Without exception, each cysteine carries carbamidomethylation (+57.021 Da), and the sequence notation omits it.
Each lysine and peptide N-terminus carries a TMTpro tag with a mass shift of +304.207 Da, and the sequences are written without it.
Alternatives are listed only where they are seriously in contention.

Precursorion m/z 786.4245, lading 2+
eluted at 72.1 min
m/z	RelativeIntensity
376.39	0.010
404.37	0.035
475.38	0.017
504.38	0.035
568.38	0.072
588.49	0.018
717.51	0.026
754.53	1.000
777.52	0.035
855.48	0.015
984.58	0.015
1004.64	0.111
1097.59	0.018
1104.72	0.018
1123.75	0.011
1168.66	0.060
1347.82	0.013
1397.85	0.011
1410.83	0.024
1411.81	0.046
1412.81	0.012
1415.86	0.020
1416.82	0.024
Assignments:
mz,ion
568.38,y4
754.53,y6
984.58,y8
1168.66,y10
404.37,b1
475.38,b2
588.49,b3
717.51,b4
1004.64,b7
1397.85,b10
376.39,a1
777.52,precursor-H2O++
Candidates:
* VALETADFM(ox)VR [99%]
Chemical formula: C63[13C]7H115N15[15N]2O21S; Share of listed intensity explained: 86%; Backbone bonds with an ion: 7 of 10; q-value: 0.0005

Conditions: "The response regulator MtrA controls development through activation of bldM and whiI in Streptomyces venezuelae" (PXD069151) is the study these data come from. Derived from Streptomyces venezuelae. Experimental condition: strain: NRRL B-65442; material: mycelium from agar colonies; time: 5 days; mixed channels: wild type and mtrA deletion, each on MYM agar and R2YE agar; genome: NZ_CP018074.1. Digestion enzyme: trypsin. The instrument was Orbitrap Eclipse, and the fragmentation method was CID. Expect fragment mass errors of up to 0.5 m/z.